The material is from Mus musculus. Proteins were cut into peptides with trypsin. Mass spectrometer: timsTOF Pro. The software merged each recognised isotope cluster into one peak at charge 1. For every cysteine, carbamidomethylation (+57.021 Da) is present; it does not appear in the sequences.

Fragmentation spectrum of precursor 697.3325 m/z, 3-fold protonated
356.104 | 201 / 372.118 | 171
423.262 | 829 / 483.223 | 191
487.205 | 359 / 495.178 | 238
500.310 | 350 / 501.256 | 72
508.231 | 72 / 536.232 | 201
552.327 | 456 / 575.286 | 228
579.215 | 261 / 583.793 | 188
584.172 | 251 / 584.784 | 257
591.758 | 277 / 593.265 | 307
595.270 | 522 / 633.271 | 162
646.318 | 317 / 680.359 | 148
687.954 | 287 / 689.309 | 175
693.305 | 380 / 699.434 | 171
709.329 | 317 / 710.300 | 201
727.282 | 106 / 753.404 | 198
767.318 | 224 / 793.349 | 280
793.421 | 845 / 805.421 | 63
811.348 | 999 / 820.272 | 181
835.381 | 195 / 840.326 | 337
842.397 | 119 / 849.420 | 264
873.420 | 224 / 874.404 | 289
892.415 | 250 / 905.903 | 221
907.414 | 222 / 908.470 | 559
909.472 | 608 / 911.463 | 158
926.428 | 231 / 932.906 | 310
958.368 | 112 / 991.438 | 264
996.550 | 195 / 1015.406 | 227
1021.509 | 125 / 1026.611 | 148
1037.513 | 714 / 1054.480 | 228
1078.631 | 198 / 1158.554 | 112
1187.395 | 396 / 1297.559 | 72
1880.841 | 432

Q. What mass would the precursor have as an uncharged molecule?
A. 2088.976 Da, i.e. (m/z − 1.00728) × 3.

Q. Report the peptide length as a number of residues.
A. Its length is 17 residues.

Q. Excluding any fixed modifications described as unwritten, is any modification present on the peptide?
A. None.

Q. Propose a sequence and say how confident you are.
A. SKYESDTLEEDLEQLYK, probability 0.99

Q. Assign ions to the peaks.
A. 423.26 y3, 680.36 y5, 908.47 y7, 1037.51 y8, 583.79 y9^2+, 508.23 b4, 595.27 b5, 710.30 b6, 811.35 b7, 591.76 b10^2+, 1297.56 b11, 793.35 b7-18, 907.41 b8-17, 487.21 int. LEED, 909.47 y7 13C